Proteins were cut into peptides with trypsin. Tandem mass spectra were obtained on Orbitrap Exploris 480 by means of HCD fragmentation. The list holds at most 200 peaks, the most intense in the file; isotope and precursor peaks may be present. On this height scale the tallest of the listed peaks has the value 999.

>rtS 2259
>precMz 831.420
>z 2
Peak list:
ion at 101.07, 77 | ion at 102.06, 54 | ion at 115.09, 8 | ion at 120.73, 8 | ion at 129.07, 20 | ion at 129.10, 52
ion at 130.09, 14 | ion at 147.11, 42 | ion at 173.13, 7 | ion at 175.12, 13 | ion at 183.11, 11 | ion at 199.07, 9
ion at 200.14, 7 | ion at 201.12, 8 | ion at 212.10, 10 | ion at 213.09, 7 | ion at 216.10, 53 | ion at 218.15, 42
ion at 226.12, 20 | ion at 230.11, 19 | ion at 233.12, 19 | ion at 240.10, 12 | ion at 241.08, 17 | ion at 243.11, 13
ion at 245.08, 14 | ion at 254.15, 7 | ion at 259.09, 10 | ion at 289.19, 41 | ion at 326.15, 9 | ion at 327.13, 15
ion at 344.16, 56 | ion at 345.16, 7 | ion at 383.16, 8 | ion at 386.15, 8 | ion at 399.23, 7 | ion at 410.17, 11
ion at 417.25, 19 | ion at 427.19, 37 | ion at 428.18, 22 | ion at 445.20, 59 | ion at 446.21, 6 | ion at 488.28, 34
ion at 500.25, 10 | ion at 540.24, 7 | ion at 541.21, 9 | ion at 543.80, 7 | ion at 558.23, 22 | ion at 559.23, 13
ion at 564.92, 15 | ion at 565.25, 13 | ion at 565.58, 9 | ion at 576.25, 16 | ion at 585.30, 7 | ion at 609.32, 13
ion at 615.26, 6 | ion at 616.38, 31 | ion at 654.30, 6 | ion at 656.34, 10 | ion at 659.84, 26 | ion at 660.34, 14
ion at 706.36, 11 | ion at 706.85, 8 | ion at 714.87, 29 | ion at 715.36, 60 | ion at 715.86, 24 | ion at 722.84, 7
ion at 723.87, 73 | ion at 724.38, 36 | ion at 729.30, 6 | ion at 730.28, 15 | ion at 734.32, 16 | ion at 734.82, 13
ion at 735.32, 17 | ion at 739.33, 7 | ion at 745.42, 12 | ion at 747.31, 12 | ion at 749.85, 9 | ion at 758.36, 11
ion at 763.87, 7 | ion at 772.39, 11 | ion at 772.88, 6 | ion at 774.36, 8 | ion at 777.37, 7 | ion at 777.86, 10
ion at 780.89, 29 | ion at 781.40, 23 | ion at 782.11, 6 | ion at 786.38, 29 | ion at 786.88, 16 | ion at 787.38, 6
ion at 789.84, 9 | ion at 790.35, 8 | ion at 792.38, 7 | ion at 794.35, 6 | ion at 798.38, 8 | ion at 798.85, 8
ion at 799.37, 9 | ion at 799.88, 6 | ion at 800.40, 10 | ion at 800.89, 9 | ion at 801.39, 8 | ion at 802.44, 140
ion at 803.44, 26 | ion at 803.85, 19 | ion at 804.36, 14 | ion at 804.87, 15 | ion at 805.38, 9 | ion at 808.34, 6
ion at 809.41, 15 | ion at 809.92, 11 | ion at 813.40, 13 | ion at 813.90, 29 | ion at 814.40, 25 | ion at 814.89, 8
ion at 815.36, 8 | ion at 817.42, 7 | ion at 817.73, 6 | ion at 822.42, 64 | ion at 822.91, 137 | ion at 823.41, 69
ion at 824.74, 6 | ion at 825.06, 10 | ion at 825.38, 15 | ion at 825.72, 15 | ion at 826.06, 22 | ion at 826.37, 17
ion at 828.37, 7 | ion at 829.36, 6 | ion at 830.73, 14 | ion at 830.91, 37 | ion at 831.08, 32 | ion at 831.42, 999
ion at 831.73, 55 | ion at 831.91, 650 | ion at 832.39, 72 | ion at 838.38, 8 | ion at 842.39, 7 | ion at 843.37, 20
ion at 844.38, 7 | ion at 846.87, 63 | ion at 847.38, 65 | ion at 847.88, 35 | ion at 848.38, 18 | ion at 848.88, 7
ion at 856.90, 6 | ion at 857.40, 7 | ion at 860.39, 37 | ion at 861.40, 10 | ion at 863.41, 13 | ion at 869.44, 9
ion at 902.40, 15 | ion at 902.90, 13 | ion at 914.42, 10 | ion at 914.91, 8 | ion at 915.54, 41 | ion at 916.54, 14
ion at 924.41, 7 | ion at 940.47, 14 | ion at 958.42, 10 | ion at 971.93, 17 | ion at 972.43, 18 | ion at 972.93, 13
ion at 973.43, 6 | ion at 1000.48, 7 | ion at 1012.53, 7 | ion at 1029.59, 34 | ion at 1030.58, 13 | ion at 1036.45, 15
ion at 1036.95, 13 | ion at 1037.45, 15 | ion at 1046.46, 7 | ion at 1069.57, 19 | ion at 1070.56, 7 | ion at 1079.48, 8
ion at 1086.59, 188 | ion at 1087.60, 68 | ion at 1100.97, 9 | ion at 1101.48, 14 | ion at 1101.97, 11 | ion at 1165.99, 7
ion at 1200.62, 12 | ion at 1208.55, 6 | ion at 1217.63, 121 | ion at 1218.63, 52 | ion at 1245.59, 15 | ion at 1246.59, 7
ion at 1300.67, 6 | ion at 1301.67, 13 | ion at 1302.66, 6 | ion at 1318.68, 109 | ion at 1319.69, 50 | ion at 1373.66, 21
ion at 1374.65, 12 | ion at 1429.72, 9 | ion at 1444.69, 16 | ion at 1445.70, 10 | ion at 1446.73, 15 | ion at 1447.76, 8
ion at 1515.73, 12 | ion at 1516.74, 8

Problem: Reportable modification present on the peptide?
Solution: No, none to report.

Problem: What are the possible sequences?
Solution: TNQTMGNIGEKAQAAK - high, 99%

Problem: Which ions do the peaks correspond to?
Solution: imm Q (101.07), imm E (102.06), y1-H2O (129.10), y1-NH3 (130.09), y1 (147.11), b2-NH3 (199.07), y2-H2O (200.14), y2-NH3 (201.12), int QT-H2O (212.10), b2 (216.10), y2 (218.15), int QT (230.11), int NQ (243.11), y3 (289.19), b3-H2O (326.15), b3-NH3 (327.13), b3 (344.16), b3 13C (345.16), y4-H2O (399.23), y4 (417.25), b4-H2O (427.19), b4-NH3 (428.18), b4 (445.20), b4 13C (446.21), y5 (488.28), y11 2+ (543.80), b5-H2O (558.23), b5 (576.25), y12 2+ (609.32), b6-H2O (615.26), y6 (616.38), y13 2+ (659.84), y13 2+ 13C (660.34), y14-H2O 2+ (714.87), y14-NH3 2+ (715.36), y14-NH3 2+ 13C (715.86), b14 2+ (722.84), y14 2+ (723.87), y14 2+ 13C (724.38), b7-H2O (729.30), b7-NH3 (730.28), y7 (745.42), b7 (747.31), b15-NH3 2+ (749.85), b15 2+ (758.36), y15-NH3 2+ (772.39), y15-NH3 2+ 13C (772.88), y15 2+ (780.89), y15 2+ 13C (781.40), y8 (802.44), p-H2O 2+ (822.42), p-NH3 2+ (822.91), p-NH3 2+ 13C (823.41), p 2+ (831.42), b8-H2O (842.39), b8-NH3 (843.37), b8-NH3 13C (844.38), b8 (860.39), b8 13C (861.40), y9 (915.54), y9 13C (916.54), b10 (1046.46), y11-NH3 (1069.57), y11-NH3 13C (1070.56), y11 (1086.59), y11 13C (1087.60), y12 (1217.63), y12 13C (1218.63), b12 (1245.59), b12 13C (1246.59), y13-H2O (1300.67), y13 (1318.68), y13 13C (1319.69), b13 (1373.66), b13 13C (1374.65), y14-NH3 (1429.72), b14 (1444.69), b14 13C (1445.70), y14 (1446.73), b15 (1515.73), b15 13C (1516.74)